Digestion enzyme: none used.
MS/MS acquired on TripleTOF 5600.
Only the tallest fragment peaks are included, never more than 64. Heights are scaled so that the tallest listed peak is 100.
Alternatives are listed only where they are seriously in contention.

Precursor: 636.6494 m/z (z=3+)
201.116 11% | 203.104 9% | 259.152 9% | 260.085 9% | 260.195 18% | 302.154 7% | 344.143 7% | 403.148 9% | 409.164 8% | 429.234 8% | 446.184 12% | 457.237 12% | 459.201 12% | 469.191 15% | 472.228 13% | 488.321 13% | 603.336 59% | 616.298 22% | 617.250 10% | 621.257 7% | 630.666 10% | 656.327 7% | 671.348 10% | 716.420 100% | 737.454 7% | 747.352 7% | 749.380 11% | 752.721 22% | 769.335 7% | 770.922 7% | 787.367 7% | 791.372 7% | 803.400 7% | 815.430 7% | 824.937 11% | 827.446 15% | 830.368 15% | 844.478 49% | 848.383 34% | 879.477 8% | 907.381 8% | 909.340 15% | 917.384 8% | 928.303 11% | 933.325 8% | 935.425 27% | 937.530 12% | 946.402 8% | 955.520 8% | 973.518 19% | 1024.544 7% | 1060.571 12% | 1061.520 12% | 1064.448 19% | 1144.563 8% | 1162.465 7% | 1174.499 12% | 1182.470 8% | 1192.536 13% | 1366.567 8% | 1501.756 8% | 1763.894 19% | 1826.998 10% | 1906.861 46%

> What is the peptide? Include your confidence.
  GSDLKDMTSEQLDDILK (99%)

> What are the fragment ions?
[(260.085, "b3"), (260.195, "y2"), (344.143, "int. LDD"), (459.201, "b9-H2O++"), (603.336, "y5"), (616.298, "b6"), (716.420, "y6"), (824.937, "y14++"), (827.446, "y7-NH3"), (830.368, "b8-H2O"), (844.478, "y7"), (848.383, "b8"), (935.425, "b9"), (955.520, "y8-H2O"), (973.518, "y8"), (1060.571, "y9"), (1064.448, "b10"), (1144.563, "y10-NH3"), (1174.499, "b11-H2O"), (1192.536, "b11"), (1763.894, "y15")]

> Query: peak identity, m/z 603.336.
The peak at m/z 603.336 belongs to y5, i.e. the last 5 residues (DDILK), charge 1+.